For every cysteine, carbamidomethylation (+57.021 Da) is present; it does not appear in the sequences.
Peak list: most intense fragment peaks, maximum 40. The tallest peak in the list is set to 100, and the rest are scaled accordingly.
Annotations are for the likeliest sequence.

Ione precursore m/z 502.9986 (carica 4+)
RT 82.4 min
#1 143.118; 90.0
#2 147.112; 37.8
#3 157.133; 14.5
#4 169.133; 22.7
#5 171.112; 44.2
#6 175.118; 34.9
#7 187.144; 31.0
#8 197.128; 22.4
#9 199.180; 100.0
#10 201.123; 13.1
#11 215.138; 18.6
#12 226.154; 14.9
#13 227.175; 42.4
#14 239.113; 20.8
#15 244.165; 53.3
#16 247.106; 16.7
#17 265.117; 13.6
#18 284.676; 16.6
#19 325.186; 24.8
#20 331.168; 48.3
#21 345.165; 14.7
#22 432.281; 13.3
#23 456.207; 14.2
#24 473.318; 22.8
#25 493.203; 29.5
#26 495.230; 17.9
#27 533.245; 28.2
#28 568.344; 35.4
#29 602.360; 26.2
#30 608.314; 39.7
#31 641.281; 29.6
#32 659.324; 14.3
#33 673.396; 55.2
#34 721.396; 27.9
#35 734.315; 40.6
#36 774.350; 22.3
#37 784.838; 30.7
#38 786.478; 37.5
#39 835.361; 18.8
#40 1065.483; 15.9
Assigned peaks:
- 175.118: y1+
- 199.180: a2+
- 227.175: b2+
- 456.207: y7++
- 533.245: y9++
- 641.281: y11++
- 659.324: y5+
- 734.315: y13++
- 774.350: y6+
- 784.838: y14++
- 835.361: y15++
- 1065.483: y9+
Peptide candidates:
- LIITTGESEGPHDEHAFR: 99%
PTMs: none
Elemental formula: C87H133N25O30
Monoisotopic mass: 2007.9650 Da
Error: +0.1 ppm
Bonds covered: 10 of 17
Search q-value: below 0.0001
Species: Sparus aurata
Order taken from the database: G6-E7, S8-E9, G10-P11, E14-F17

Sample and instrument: The material is from Sparus aurata. Recorded for this sample: material: skin mucus; treatment: hypoxia. Protein digestion was performed with trypsin. Instrument = Q Exactive.